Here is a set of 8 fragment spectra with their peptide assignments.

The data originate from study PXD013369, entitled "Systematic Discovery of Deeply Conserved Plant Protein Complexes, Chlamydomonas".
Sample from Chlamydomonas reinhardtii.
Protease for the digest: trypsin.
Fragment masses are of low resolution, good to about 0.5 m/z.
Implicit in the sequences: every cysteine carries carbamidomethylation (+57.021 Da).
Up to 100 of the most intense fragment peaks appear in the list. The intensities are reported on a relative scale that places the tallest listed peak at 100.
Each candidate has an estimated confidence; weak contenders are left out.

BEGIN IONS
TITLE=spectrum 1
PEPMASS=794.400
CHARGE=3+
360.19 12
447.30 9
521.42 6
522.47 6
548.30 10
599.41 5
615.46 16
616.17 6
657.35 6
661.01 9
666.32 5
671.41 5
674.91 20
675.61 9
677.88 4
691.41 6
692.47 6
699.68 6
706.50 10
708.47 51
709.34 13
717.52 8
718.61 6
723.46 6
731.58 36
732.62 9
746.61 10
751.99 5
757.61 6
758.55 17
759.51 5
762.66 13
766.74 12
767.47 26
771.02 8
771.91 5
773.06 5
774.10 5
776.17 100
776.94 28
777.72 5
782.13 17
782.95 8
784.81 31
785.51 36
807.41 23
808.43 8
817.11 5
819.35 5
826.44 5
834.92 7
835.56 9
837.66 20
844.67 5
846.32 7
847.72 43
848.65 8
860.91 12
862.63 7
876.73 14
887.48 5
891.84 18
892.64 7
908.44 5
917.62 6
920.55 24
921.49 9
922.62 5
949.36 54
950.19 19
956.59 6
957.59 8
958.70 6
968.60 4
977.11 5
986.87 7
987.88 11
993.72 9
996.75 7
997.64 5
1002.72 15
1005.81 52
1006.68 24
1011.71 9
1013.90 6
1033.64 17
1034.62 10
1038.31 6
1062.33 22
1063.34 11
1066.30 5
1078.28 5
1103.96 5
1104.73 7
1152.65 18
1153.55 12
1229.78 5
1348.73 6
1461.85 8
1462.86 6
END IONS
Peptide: LIEYATQEGM[+15.9949]PVIIVCTSGGAR
Conf.: very strong
Lower-ranked matches: n/a
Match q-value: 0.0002
Order not fixed by the main ion series: E3-Q7, G9-M10, P11-V12, G19-R22
Peak labels: [(708.47, "y7+"), (731.58, "b13++"), (920.55, "y9+"), (807.41, "y8+"), (837.66, "b15++"), (674.91, "b12++"), (1152.65, "b10+"), (782.13, "y15++"), (1033.64, "y10+"), (615.46, "y12++"), (1002.72, "b18-H2O++"), (709.34, "y7+ M+1"), (1153.55, "b10+ M+1"), (360.19, "y4+"), (548.30, "y6+"), (1034.62, "y10+ M+1"), (921.49, "y9+ M+1"), (447.30, "y5+"), (1011.71, "b18++"), (1461.85, "b13+"), (808.43, "y8+ M+1"), (717.52, "y14++"), (1348.73, "b12+"), (917.62, "b16++"), (1462.86, "b13+ M+1"), (1078.28, "y20++"), (1229.78, "y12+")]

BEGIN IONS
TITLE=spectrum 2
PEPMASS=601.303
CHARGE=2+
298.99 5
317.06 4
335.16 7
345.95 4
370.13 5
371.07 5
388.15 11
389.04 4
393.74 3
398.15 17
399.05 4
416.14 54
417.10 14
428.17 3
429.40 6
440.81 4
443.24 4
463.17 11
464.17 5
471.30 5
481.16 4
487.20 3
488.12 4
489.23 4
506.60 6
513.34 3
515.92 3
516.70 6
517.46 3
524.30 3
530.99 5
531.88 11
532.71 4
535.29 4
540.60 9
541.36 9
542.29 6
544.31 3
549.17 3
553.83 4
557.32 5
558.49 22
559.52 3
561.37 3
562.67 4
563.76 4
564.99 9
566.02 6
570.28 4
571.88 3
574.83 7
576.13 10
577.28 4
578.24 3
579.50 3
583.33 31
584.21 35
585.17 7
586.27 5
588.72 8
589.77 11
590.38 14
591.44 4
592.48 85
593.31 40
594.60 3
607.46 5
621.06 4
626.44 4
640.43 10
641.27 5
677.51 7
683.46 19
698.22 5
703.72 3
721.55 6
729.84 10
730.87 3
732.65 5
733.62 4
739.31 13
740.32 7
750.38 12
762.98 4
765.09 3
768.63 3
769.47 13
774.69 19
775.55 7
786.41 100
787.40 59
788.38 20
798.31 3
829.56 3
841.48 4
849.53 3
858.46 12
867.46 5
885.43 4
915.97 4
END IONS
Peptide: GGSDVPLLQCR
Conf.: very strong
Lower-ranked matches: n/a
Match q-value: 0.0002
Order not fixed by the main ion series: G1-D4, P6-L7, C10-R11
Peak labels: [(786.41, "y6+"), (592.48, "precursor-H2O++"), (787.40, "y6+ M+1"), (416.14, "b5+"), (398.15, "b5-H2O+"), (417.10, "b5+ M+1"), (739.31, "b8+"), (463.17, "y3+"), (388.15, "a5+"), (576.13, "y4+"), (335.16, "y2+"), (740.32, "b8+ M+1"), (577.28, "y4+ M+1"), (885.43, "y7+"), (399.05, "b5-H2O+ M+1")]

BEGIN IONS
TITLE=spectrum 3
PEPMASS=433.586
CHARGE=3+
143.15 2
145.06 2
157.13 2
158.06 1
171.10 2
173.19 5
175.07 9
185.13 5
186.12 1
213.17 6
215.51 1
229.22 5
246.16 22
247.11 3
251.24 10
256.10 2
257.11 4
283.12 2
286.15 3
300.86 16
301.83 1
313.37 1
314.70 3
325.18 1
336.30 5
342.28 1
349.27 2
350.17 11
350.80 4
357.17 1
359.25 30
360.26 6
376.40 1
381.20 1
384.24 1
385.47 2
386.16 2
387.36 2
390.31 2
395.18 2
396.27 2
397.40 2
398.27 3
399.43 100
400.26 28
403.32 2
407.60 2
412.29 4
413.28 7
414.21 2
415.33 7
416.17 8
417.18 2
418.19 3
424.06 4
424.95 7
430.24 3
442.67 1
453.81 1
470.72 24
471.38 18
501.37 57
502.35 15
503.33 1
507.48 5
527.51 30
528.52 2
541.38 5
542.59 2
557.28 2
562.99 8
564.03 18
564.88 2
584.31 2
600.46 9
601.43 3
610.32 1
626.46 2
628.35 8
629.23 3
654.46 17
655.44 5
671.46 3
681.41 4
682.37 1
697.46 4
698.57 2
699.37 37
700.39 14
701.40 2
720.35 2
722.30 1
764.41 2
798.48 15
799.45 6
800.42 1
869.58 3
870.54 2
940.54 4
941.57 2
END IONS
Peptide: TAIAEAAAVAALAR
Conf.: very strong
Lower-ranked matches: n/a
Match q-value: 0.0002
Order not fixed by the main ion series: T1-A2, A4-A7
Peak labels: [(399.43, "b9++"), (501.37, "y5+"), (699.37, "b8+"), (527.51, "b12++"), (359.25, "y3+"), (470.72, "b11++"), (246.16, "y2+"), (564.03, "y12++"), (654.46, "y7-NH3+"), (300.86, "y6++"), (502.35, "y5+ M+1"), (798.48, "b9+"), (700.39, "b8+ M+1"), (350.17, "b8++"), (251.24, "y5++"), (600.46, "y6+"), (175.07, "y1+"), (562.99, "b13++"), (628.35, "b7+"), (413.28, "y4-NH3+"), (360.26, "y3+ M+1"), (799.45, "b9+ M+1"), (507.48, "y11++"), (336.30, "y7++"), (173.19, "b2+"), (655.44, "y7-NH3+ M+1"), (940.54, "b11+"), (681.41, "b8-H2O+"), (412.29, "y4-H2O+"), (671.46, "y7+"), (601.43, "y6+ M+1"), (314.70, "b7++"), (286.15, "b3+"), (869.58, "b10+"), (430.24, "y4+"), (629.23, "b7+ M+1"), (941.57, "b11+ M+1"), (145.06, "a2+"), (414.21, "y4-NH3+ M+1"), (870.54, "b10+ M+1"), (682.37, "b8-H2O+ M+1")]

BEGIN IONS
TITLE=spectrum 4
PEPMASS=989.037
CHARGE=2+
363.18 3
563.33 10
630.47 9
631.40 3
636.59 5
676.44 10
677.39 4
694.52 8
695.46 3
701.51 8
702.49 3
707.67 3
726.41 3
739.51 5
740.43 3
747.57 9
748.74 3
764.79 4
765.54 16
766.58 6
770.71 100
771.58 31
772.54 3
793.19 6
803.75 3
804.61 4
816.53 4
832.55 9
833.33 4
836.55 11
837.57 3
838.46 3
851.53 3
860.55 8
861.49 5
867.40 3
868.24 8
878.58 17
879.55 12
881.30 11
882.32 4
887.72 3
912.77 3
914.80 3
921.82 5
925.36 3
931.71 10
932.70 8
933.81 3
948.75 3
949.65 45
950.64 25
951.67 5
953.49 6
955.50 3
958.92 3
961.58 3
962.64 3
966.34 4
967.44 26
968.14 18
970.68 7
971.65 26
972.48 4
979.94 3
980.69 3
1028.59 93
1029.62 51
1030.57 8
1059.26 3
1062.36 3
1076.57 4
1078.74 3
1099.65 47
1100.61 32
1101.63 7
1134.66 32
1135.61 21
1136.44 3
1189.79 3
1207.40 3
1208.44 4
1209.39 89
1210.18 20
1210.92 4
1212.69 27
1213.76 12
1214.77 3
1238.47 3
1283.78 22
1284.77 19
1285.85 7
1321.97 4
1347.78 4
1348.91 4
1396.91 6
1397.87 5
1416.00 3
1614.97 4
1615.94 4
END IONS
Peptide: ELAGPLLALAPDDAPAVTSR
Conf.: very strong
Lower-ranked matches: n/a
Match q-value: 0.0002
Order not fixed by the main ion series: E1-A3, G4-L6, P11-D12, P15-V17, T18-R20
Peak labels: [(1028.59, "y10+"), (1029.62, "y10+ M+1"), (1099.65, "y11+"), (949.65, "b10+"), (1100.61, "y11+ M+1"), (1212.69, "y12+"), (950.64, "b10+ M+1"), (1283.78, "y13+"), (1284.77, "y13+ M+1"), (878.58, "b9+"), (765.54, "b8+"), (879.55, "b9+ M+1"), (1213.76, "y12+ M+1"), (563.33, "b6-H2O+"), (676.44, "b7-H2O+"), (931.71, "b10-H2O+ or y9+"), (832.55, "y17++"), (630.47, "y6+"), (747.57, "b8-H2O+"), (860.55, "b9-H2O+"), (694.52, "b7+"), (701.51, "y7+"), (1396.91, "y14+"), (766.58, "b8+ M+1"), (861.49, "b9-H2O+ M+1"), (1397.87, "y14+ M+1"), (1347.78, "b14+"), (1348.91, "b14+ M+1"), (816.53, "y8+"), (1615.94, "b17+ M+1"), (1614.97, "b17+"), (677.39, "b7-H2O+ M+1"), (631.40, "y6+ M+1"), (363.18, "y3+"), (748.74, "b8-H2O+ M+1"), (695.46, "b7+ M+1"), (702.49, "y7+ M+1")]

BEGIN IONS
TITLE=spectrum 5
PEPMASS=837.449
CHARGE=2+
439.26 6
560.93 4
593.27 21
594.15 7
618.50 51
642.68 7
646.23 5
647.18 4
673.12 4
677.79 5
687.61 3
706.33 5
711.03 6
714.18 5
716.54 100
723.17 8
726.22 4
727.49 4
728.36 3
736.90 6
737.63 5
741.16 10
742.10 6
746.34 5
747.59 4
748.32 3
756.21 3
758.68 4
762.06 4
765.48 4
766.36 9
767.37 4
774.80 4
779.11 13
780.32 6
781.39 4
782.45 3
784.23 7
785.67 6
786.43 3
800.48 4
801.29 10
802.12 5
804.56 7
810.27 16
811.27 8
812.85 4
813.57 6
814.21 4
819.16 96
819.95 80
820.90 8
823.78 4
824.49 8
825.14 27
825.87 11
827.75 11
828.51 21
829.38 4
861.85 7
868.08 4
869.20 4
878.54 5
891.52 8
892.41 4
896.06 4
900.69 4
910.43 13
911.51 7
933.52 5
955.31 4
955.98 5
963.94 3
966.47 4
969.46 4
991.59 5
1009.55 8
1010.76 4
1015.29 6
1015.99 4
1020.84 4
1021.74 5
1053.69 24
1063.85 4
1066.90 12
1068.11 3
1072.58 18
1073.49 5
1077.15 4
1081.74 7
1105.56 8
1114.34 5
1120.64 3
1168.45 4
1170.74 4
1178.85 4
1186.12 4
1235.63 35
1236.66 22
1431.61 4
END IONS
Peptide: EIPVPEVGFIPGYTR
Conf.: very strong
Lower-ranked matches: n/a
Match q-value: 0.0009
Order not fixed by the main ion series: E1-I2, P3-V4, P5-E6, G8-F9, P11-R15
Peak labels: [(716.54, "y13++"), (618.50, "y11++"), (1235.63, "y11+"), (1236.66, "y11+ M+1"), (828.51, "precursor-H2O++"), (593.27, "y5+"), (910.43, "y8+"), (1009.55, "y9+"), (594.15, "y5+ M+1"), (911.51, "y8+ M+1"), (706.33, "y6+"), (746.34, "b7-H2O+"), (991.59, "y9-H2O+"), (1120.64, "y10-H2O+")]

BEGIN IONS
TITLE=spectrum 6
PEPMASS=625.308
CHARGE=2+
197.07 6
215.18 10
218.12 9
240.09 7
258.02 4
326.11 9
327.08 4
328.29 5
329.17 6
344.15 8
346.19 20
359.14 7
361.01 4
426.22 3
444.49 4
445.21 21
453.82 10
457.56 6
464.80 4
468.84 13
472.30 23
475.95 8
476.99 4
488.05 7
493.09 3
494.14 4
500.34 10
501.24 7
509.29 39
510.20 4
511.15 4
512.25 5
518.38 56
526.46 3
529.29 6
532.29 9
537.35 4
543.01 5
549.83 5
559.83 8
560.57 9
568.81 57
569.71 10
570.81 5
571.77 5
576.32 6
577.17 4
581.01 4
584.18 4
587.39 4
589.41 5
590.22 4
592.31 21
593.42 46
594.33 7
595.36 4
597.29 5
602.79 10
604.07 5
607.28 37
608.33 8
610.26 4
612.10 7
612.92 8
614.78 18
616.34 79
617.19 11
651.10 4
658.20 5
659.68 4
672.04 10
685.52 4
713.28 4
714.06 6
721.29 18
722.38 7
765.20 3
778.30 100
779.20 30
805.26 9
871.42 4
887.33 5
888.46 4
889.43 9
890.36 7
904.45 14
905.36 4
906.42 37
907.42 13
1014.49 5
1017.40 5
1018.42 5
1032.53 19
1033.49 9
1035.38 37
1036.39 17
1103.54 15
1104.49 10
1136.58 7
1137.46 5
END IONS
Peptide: ITEQGEM[+15.9949]VQAK
Conf.: very strong
Lower-ranked matches: n/a
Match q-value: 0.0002
Order not fixed by the main ion series: none
Peak labels: [(778.30, "y7+"), (616.34, "precursor-H2O++"), (568.81, "y10++"), (518.38, "y9++"), (906.42, "y8+"), (1035.38, "y9+"), (779.20, "y7+ M+1"), (472.30, "b4+"), (592.31, "y5+"), (445.21, "y4+"), (346.19, "y3+"), (1032.53, "b9+"), (721.29, "y6+"), (1036.39, "y9+ M+1"), (1103.54, "b10+"), (904.45, "b8+"), (907.42, "y8+ M+1"), (215.18, "b2+"), (1104.49, "b10+ M+1"), (453.82, "y8++"), (889.43, "y8-NH3+"), (326.11, "b3-H2O+"), (805.26, "b7+"), (218.12, "y2+"), (1033.49, "b9+ M+1"), (344.15, "b3+"), (890.36, "y8-NH3+ M+1"), (722.38, "y6+ M+1"), (1136.58, "y10+"), (329.17, "y3-NH3+"), (529.29, "b5+"), (197.07, "b2-H2O+"), (887.33, "b8-NH3+"), (1014.49, "b9-H2O+"), (1017.40, "y9-H2O+"), (1137.46, "y10+ M+1"), (658.20, "b6+"), (512.25, "b5-NH3+"), (905.36, "b8+ M+1")]

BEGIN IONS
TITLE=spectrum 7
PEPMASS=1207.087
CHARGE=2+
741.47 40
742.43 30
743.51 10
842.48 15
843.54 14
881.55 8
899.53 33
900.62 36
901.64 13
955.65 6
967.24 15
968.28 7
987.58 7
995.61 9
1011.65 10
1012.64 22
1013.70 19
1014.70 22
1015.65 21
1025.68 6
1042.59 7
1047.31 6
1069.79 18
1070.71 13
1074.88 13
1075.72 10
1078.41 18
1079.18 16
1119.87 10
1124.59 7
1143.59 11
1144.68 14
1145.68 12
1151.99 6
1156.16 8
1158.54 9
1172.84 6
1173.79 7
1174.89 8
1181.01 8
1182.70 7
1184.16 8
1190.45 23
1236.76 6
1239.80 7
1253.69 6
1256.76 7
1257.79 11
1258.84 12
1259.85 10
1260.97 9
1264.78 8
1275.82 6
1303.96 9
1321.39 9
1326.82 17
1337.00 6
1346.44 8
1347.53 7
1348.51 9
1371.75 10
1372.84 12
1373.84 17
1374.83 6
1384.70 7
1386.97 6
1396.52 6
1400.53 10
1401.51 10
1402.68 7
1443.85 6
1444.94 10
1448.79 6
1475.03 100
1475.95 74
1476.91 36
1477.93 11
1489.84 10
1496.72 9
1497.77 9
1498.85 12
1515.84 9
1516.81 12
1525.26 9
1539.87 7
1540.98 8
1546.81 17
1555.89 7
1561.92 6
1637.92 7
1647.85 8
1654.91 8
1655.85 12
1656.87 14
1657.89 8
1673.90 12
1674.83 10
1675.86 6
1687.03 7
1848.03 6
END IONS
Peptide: GTTPENEELADLMLGTPGAAAAAGR
Conf.: strong
Lower-ranked matches: n/a
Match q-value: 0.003
Order not fixed by the main ion series: G1-E8, L9-A10, P17-R25
Peak labels: [(741.47, "y9+"), (899.53, "y11+"), (1012.64, "y12+"), (842.48, "y10+"), (1656.87, "b16-NH3+ M+1"), (1655.85, "b16-NH3+"), (1143.59, "y13+"), (1371.75, "y15+"), (1496.72, "b14-H2O+"), (995.61, "y12-NH3+"), (1654.91, "b16-H2O+"), (881.55, "y11-H2O+"), (1256.76, "y14+"), (1384.70, "b13-NH3+"), (1042.59, "b10+"), (1239.80, "y14-NH3+"), (1555.89, "y17+"), (1253.69, "b12-NH3+"), (1025.68, "b10-NH3+")]

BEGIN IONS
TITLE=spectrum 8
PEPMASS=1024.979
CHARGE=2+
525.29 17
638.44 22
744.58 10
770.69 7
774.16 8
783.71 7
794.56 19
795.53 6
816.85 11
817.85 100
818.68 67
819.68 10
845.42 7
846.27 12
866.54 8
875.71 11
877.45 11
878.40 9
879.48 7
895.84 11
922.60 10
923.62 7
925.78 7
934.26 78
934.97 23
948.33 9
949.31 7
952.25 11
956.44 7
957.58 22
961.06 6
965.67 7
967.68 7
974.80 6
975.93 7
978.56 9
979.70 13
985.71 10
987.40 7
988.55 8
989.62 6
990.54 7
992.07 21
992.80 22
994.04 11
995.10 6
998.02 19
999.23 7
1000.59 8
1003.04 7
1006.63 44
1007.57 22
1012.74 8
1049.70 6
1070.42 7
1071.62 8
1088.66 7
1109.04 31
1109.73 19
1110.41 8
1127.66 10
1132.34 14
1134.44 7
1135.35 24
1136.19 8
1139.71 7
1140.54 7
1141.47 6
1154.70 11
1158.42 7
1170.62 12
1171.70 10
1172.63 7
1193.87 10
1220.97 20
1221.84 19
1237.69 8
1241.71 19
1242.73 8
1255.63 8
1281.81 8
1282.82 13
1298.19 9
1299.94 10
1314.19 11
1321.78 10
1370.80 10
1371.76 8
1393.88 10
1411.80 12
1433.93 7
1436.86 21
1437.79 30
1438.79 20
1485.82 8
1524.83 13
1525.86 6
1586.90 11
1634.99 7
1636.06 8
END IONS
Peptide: LWYTDESMTQGVLFACK
Conf.: very strong
Lower-ranked matches: n/a
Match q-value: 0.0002
Order not fixed by the main ion series: L1-W2, M8-T9, G11-V12, F14-K17
Peak labels: [(1006.63, "y9-NH3+"), (1007.57, "y9-NH3+ M+1"), (638.44, "y5+"), (1241.71, "y11+"), (794.56, "y7+"), (525.29, "y4+"), (1524.83, "b13+"), (1411.80, "b12+"), (877.45, "b7-H2O+"), (875.71, "y15++"), (1586.90, "y14+"), (1154.70, "y10+"), (1370.80, "y12+"), (1127.66, "b9+"), (922.60, "y8+"), (1371.76, "y12+ M+1"), (1237.69, "b10-H2O+"), (1485.82, "y13+"), (1255.63, "b10+"), (1242.73, "y11+ M+1"), (923.62, "y8+ M+1"), (1525.86, "b13+ M+1"), (795.53, "y7+ M+1")]